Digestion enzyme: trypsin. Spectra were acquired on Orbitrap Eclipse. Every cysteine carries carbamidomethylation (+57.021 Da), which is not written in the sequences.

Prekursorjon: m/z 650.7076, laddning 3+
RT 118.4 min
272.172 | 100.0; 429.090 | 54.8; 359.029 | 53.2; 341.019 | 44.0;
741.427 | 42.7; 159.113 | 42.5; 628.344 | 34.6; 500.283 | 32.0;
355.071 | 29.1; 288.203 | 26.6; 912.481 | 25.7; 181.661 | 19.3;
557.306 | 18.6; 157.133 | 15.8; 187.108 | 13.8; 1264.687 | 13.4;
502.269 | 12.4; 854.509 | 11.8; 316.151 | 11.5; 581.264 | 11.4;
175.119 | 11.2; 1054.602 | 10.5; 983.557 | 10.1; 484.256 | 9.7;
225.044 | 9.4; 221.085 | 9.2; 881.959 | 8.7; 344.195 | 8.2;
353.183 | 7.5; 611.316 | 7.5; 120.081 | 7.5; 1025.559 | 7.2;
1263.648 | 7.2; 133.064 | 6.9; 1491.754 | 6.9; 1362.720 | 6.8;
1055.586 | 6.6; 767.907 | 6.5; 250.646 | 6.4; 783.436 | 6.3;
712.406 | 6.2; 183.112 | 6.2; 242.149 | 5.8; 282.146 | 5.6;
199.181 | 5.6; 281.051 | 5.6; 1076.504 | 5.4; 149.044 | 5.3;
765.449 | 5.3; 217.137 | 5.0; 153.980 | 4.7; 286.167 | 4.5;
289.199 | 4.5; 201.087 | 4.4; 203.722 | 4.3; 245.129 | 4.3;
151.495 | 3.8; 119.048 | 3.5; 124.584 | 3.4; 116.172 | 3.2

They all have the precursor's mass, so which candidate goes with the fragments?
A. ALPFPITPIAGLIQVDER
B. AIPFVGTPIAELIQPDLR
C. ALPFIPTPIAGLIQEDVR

AIPFVGTPIAELIQPDLR (B). The b and y ions that match come to 2 for A, 10 for B and 2 for C.

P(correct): 99%
Assigned peaks:
* 175.119 = y1+
* 288.203 = y2+
* 500.283 = y4+
* 250.646 = y4++
* 628.344 = y5+
* 741.427 = y6+
* 854.509 = y7+
* 983.557 = y8+
* 1054.602 = y9+
* 783.436 = b8+
* 611.316 = y5-NH3+
* 157.133 = a2+
* 344.195 = PFV internal
* 502.269 = PFVGT internal
* 120.081 = F immonium